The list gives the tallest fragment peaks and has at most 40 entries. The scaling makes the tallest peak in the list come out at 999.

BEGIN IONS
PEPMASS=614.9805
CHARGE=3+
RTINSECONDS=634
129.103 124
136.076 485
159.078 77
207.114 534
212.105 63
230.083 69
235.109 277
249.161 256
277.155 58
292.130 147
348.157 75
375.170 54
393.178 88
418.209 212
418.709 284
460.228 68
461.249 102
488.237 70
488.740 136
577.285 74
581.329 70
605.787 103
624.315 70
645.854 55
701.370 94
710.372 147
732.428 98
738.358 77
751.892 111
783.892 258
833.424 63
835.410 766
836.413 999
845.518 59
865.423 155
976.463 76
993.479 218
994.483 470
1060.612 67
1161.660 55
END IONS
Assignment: IYM(ox)EETGSALEEAKKK (very strong, 99%)
Calculated monoisotopic mass: 1841.9081 Da; Precursor error: +6.3 ppm; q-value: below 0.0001; Observed mass: 1841.920 Da
Peak annotations: 129.10: y1-H2O, 136.08: immonium Y, 249.16: a2, 277.16: b2, 577.29: y15+++, 581.33: y11++, 645.85: y12++, 701.37: y13-H2O++, 710.37: y13++, 732.43: y6, 751.89: y14-CH4SO++, 783.89: y14++, 833.42: y15-CH4SO++, 845.52: y7, 865.42: y15++, 1060.61: y10, 1161.66: y11
Probable co-eluting peptide: AYGTPNYGTQR, 2+, precursor 614.29. Ions: 235.11: b2, 292.13: b3, 393.18: b4, 461.25: y4, 624.32: y5, 738.36: y6, 835.41: y7, 993.48: y9

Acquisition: The sample was obtained from Acididesulfobacillus acetoxydans. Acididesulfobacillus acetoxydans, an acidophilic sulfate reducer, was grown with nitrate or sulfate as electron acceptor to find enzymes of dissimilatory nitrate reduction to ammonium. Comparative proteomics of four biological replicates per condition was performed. Conditions of this sample: strain: DSM 29876; material: cells; medium: anoxic basal medium with glycerol and yeast extract; time: mid-exponential phase; treatment: nitrate as electron acceptor (20 mM nitrate). The digest was prepared with trypsin. Spectra were recorded on Orbitrap Exploris 480 using HCD fragmentation.